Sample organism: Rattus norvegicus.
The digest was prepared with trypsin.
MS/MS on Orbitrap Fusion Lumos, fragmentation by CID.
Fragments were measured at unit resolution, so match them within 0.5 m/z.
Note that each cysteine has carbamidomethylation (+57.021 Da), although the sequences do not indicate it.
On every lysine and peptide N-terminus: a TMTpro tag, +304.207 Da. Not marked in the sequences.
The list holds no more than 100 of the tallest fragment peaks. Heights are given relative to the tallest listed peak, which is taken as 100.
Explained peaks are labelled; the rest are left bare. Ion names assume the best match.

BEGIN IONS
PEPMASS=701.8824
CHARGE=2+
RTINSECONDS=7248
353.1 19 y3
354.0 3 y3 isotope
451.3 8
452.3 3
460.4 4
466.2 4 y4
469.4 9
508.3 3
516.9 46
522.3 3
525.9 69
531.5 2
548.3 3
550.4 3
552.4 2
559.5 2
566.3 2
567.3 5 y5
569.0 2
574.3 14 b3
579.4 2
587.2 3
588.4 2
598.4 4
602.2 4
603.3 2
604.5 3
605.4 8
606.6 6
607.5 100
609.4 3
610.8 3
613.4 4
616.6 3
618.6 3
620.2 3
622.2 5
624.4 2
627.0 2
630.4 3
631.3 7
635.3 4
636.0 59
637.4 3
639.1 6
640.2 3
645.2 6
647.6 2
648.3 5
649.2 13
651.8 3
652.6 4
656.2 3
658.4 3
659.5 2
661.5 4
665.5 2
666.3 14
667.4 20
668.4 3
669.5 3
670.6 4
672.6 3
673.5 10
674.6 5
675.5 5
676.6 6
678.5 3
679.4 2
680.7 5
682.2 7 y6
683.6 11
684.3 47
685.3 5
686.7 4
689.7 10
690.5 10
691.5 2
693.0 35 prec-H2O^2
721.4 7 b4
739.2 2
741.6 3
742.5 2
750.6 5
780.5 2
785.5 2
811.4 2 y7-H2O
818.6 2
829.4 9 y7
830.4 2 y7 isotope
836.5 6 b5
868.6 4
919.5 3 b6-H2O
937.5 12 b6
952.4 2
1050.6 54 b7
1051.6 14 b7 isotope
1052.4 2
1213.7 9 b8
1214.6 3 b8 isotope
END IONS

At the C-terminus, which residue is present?
Asparagine (N).

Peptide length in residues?
Peptide length = 10 residues.

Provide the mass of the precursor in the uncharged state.
A neutral mass of 1401.750 Da follows from (m/z − 1.00728) × 2.

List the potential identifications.
GLVFDTLYGN 99%

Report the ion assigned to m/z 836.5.
At m/z 836.5 the ion is b5, which denotes the first 5 residues (GLVFD), charge 1+.

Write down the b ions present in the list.
b3, b4, b5, b6, b7 and b8.

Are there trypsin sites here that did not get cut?
None.

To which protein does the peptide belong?
Cytosolic purine 5'-nucleotidase (Nt5c2, D3ZMY7), residues 99 to 108.